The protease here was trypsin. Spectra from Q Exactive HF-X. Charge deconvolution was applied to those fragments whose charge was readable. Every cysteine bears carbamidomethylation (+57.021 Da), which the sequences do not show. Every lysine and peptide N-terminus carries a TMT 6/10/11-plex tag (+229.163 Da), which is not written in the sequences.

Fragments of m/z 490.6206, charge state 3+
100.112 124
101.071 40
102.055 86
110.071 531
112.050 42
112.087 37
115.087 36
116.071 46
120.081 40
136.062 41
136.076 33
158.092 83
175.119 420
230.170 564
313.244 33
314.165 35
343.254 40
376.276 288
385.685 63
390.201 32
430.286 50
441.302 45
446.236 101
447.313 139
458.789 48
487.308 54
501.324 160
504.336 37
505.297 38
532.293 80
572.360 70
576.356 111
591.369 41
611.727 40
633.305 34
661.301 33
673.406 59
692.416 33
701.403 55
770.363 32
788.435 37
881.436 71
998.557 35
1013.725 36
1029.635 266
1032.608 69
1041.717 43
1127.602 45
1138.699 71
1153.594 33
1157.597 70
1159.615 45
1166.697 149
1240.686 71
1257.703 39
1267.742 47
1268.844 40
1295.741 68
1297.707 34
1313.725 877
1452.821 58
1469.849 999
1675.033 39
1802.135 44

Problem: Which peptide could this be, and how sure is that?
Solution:
- LEKAEHER: strong, 95%

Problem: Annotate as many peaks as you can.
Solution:
| m/z | ion |
|---|---|
| 1469.849 | parent |
| 230.170 | whole tag |
| 110.071 | imm(H) |
| 175.119 | y1 |
| 1029.635 | b5 |
| 1166.697 | b6 |
| 102.055 | imm(E) |
| 158.092 | y1-NH3 |
| 1138.699 | a6 |
| 1295.741 | b7 |
| 1267.742 | a7 |
| 1127.602 | y7 |
| 343.254 | b1 |
| 112.087 | imm(R-NH3) |
| 998.557 | y6 |